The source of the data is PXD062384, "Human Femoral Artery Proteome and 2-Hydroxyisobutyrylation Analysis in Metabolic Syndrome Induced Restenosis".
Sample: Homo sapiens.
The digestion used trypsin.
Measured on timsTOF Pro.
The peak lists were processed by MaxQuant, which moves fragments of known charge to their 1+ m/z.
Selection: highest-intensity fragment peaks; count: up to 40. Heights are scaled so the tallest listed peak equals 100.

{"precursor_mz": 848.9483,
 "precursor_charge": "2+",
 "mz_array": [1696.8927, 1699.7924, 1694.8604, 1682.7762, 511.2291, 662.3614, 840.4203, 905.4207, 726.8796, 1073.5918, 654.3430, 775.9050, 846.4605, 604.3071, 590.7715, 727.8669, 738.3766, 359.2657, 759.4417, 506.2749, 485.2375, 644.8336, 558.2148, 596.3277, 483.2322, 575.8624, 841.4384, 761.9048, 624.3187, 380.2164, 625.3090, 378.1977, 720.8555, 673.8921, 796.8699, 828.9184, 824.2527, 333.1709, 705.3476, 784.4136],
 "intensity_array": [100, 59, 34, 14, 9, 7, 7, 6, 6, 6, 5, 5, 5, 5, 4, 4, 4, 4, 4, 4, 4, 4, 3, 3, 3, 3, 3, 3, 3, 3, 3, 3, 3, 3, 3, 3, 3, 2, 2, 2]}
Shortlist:
1. MIEHLNLDDKELVK, probability 0.90
Modifications: none; Elemental formula: C74H125N19O24S; Error: -2.7 ppm; Backbone bonds with an ion: 7 of 13; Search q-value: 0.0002; Species: Homo sapiens
Fragment matches:
359.2657	y3
511.2291	b4
596.3277	a5
624.3187	b5
662.3614	y11^2
726.8796	y12^2
775.9050	b13^2
846.4605	y7
1073.5918	y9
1696.8927	precursor